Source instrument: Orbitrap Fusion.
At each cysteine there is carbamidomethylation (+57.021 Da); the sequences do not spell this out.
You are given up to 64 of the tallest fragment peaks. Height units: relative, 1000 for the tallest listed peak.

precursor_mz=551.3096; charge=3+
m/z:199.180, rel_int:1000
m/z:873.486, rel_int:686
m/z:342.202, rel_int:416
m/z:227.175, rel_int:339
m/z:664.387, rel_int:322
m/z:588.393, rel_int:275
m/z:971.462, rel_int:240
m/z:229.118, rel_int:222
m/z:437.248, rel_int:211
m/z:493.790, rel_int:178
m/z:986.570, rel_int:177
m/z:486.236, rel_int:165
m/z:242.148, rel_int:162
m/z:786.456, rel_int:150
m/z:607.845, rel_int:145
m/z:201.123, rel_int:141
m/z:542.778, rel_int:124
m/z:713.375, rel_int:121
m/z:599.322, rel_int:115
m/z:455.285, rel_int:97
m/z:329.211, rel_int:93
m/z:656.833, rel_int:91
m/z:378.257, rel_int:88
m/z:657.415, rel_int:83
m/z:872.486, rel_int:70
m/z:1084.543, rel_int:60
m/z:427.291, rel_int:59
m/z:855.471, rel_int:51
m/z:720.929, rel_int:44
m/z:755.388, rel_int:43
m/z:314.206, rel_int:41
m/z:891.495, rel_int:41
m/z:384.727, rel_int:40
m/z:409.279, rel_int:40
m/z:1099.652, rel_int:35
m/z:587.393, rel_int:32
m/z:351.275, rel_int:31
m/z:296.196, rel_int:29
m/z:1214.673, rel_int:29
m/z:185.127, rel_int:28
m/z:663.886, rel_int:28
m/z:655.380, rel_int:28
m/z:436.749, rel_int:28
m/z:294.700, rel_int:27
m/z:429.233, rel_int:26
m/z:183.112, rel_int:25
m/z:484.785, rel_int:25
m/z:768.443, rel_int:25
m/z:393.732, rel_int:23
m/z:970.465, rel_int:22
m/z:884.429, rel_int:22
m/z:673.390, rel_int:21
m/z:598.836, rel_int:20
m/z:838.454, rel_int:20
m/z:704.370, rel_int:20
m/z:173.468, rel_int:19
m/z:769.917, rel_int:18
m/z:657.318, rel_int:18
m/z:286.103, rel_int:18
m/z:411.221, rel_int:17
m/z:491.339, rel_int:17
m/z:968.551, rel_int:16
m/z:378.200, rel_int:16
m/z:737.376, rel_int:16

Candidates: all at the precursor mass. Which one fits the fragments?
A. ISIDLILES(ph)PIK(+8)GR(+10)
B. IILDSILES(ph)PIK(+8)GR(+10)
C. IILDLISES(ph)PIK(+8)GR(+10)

Answer: C, IILDLISES(ph)PIK(+8)GR(+10). Per candidate, the matched b and y ions number 14 for A, 16 for B and 19 for C.

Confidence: 0.99
Matched peaks: 183.112: internal IS-H2O | 185.127: y(1) | 199.180: a(2) | 201.123: internal IS | 227.175: b(2) | 229.118: internal LD | 242.148: y(2) | 294.700: y(5)²⁺ | 296.196: internal LIS-H2O | 314.206: internal LIS | 329.211: y(6)-H3PO4²⁺ | 342.202: internal ILD | 378.200: y(6)²⁺ | 378.257: y(3) | 393.732: y(7)-H3PO4²⁺ | 427.291: a(4) | 429.233: internal DLIS | 437.248: y(8)-H3PO4²⁺ | 455.285: b(4) | 486.236: y(8)²⁺ | 491.339: y(4) | 493.790: y(9)-H3PO4²⁺ | 542.778: y(9)²⁺ | 588.393: y(5) | 599.322: y(10)²⁺ | 607.845: y(11)-H3PO4²⁺ | 656.833: y(11)²⁺ | 657.415: y(6)-H3PO4 | 664.387: y(12)-H3PO4²⁺ | 704.370: y(12)-H2O²⁺ | 713.375: y(12)²⁺ | 720.929: y(13)-H3PO4²⁺ | 737.376: y(6)-H2O | 755.388: y(6) | 769.917: y(13)²⁺ | 786.456: y(7)-H3PO4 | 873.486: y(8)-H3PO4 | 884.429: y(7) | 971.462: y(8) | 986.570: y(9)-H3PO4 | 1084.543: y(9) | 1099.652: y(10)-H3PO4 | 1214.673: y(11)-H3PO4